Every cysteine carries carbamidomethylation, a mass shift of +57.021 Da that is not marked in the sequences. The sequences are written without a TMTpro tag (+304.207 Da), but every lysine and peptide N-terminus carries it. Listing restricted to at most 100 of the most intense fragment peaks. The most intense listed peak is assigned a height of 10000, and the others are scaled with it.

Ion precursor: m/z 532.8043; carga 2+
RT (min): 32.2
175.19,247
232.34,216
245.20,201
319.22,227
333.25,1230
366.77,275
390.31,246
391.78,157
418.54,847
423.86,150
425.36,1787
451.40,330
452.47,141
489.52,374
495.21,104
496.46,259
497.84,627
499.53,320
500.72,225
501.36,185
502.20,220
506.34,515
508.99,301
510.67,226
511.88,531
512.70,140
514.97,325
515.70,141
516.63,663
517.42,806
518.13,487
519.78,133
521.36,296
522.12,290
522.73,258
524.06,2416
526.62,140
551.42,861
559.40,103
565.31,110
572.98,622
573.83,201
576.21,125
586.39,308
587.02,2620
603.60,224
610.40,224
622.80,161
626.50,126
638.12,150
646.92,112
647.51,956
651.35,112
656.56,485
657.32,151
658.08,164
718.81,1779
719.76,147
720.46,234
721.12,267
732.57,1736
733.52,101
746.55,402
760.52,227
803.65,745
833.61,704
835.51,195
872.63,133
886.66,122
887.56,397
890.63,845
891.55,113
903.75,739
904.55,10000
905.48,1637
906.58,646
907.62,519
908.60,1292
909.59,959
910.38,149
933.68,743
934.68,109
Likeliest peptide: IANEASR (prob. 0.90)
Modified residues: only the fixed ones
Calculated mass: 1063.5947 Da
Bond coverage: 6 of 6
Species: Mus musculus
Residues whose order the peaks leave open: none
Peak identities: 175.19 = y1 | 333.25 = y3 | 647.51 = y6 | 418.54 = b1 | 489.52 = b2 | 603.60 = b3 | 732.57 = b4 | 803.65 = b5 | 890.63 = b6 | 524.06 = parent-H2O 2+ | 733.52 = b4 M+1 | 891.55 = b6 M+1

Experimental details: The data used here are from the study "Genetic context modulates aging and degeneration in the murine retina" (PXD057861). The biological source of the sample is Mus musculus. Digestion of the proteins employed trypsin. MS/MS on Orbitrap Eclipse, fragmentation by CID. Fragment m/z values are accurate only to about 0.5.